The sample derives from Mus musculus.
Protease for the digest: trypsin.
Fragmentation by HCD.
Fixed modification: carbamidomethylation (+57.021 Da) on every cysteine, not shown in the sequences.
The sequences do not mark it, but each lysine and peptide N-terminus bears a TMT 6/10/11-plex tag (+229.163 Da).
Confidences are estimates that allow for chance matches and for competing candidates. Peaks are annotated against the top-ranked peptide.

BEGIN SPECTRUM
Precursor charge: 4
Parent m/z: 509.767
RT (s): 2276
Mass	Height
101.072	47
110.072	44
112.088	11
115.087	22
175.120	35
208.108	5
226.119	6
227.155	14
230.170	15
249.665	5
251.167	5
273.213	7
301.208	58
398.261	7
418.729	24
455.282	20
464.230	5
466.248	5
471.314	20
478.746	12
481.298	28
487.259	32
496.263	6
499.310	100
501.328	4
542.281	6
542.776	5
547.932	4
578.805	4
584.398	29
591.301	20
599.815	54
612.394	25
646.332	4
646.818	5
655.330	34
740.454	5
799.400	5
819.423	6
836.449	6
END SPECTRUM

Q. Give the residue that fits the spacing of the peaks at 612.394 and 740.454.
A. The gap is 128.060, which matches glutamine (Q), residue mass 128.059.

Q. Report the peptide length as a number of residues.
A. The peptide has 15 residues.

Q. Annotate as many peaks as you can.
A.
mz,ion
175.12,y1 +R
501.33,y4 +AVR
251.17,y4 2+
301.21,b1 +A
398.26,b2 +P
499.31,b3 +T
612.39,b4 +I
740.45,b5 +Q
836.45,y7-H3PO4
418.73,y7-H3PO4 2+
487.26,y8-H3PO4 2+
599.82,y10-H3PO4 2+
481.30,b3-H2O
273.21,a1
471.31,a3
584.40,a4
226.12,int. QP
101.07,immonium Q
110.07,immonium H
112.09,immonium R-NH3
230.17,intact tag

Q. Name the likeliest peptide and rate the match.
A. APTIQPQHS[Phospho]HEAVRR, 99%

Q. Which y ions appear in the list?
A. y1 and y4.

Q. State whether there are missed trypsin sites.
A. 1 found, after R14.